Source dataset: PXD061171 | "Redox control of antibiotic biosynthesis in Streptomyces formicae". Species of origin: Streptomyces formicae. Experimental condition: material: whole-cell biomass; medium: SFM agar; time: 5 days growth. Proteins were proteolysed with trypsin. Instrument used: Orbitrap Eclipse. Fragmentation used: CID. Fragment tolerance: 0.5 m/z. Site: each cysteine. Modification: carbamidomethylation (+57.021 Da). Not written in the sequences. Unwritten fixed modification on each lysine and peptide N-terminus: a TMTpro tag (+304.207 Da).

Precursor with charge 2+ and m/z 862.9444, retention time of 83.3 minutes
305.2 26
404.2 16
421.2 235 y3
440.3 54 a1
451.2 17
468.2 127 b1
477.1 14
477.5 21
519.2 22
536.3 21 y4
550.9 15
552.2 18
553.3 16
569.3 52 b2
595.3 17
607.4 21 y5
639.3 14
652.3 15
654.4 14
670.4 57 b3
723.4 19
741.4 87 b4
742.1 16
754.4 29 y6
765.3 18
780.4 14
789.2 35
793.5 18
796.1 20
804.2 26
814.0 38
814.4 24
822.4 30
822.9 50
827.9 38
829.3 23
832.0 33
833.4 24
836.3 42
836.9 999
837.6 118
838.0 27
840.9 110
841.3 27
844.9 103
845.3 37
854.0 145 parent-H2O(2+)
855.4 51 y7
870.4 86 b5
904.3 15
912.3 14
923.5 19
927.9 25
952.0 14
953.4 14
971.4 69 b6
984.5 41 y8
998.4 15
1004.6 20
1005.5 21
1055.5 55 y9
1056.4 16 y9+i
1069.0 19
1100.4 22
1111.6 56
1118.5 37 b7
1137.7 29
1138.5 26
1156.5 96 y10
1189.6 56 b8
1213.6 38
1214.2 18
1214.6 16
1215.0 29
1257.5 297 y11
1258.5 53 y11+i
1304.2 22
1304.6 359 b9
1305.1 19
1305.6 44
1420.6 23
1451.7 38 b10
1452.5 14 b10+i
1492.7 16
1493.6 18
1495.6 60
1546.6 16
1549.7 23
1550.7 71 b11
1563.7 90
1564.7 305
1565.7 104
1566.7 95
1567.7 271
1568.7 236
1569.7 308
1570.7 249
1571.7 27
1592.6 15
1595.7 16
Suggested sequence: YTTAETFADFVR, probability 0.99
Monoisotopic mass: 1723.8742 Da; Precursor error: +0.0 ppm; Share of listed intensity explained: 33%; Bond coverage: 11 of 11; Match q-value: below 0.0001; Organism: Streptomyces formicae; Measured neutral mass: 1723.874 Da